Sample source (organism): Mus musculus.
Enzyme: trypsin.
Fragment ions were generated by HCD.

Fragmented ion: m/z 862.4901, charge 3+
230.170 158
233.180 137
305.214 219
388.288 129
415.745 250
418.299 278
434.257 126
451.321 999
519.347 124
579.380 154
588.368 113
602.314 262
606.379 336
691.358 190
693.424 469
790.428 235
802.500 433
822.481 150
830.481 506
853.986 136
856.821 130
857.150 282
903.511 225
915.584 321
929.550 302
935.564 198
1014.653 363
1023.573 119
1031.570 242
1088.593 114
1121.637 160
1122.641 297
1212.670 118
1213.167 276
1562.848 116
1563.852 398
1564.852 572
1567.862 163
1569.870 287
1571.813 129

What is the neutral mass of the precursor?
2584.448 Da, obtained as 3 × (m/z − 1.00728).

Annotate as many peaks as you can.
451.321 → y1
579.380 → y2
693.424 → y3
830.481 → y4
415.745 → y4^2
929.550 → y5
1571.813 → y11
418.299 → b1
519.347 → b2
606.379 → b3
802.500 → b5
915.584 → b6
1014.653 → b7
588.368 → b3-H2O
856.821 → precursor-NH3^3
305.214 → whole tag
857.150 → precursor-NH3^3 M+1

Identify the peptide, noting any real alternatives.
(tmtpro)-ITSPVLVGEENNVVHNQK(tmtpro)
Assignment confidence: confident

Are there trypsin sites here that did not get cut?
None were missed.

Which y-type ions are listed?
y1, y2, y3, y4, y5 and y11.

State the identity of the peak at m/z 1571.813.
m/z 1571.813 is labelled y11, which refers to the last 11 residues (GEENNVVHNQK), charge 1+.